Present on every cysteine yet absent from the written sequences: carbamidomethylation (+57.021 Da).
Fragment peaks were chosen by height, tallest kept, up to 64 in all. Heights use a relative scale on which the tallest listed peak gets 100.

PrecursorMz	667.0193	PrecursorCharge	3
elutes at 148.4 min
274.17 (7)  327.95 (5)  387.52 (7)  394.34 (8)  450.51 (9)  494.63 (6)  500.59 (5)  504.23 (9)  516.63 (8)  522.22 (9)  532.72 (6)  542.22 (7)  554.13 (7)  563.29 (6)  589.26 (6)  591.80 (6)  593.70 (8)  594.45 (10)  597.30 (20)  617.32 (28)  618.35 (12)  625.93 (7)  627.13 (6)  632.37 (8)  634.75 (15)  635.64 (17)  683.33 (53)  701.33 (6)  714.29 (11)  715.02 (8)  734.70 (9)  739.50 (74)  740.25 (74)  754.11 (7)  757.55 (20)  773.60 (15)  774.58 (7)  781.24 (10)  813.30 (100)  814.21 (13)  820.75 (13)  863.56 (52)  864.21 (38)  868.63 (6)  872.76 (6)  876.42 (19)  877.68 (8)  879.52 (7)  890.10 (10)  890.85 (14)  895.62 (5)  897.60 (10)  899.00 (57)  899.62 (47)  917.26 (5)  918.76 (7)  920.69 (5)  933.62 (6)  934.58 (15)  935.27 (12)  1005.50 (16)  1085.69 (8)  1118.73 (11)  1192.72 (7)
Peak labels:
m/z 450.51: y3 +FKR
m/z 563.29: y4 +L
m/z 934.58: y7 +IQ(deam)E
m/z 1005.50: y8 +A
m/z 554.13: y9^2+ +T
m/z 597.30: y10^2+ +S
m/z 683.33: y12^2+ +GN
m/z 739.50: y13^2+ +I
m/z 813.30: y14^2+ +F
m/z 863.56: y15^2+ +T
m/z 899.00: y16^2+ +A
m/z 274.17: b3 +MAA
m/z 522.22: b5 +TF
m/z 890.10: y16-H2O^2+
m/z 504.23: b5-H2O
m/z 617.32: b6-H2O
m/z 618.35: b6-H2O 13C
Likeliest peptide: MAATFIGNSTAIQ(deam)ELFKR (45%); alternatively MAATFIGN(deam)STAIQELFKR (40%)
Positional isomers that this scan does not fully resolve.
Measured neutral mass: 1998.036 Da

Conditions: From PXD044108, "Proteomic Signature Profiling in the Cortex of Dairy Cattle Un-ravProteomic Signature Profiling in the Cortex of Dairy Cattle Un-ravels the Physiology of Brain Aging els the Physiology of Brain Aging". organism=Bos taurus. SDS lysis, sonication, trypsin digestion on S-Trap filters; nanoUPLC C18 column, 201 min gradient, LTQ Orbitrap XL, DDA with CID top 10; label-free quantification. Sample details: material: brain cortex; health: healthy; treatment: adult (7-12 years). Digest: trypsin. Peptide fragmentation: CID. Fragment m/z values are accurate only to about 0.5.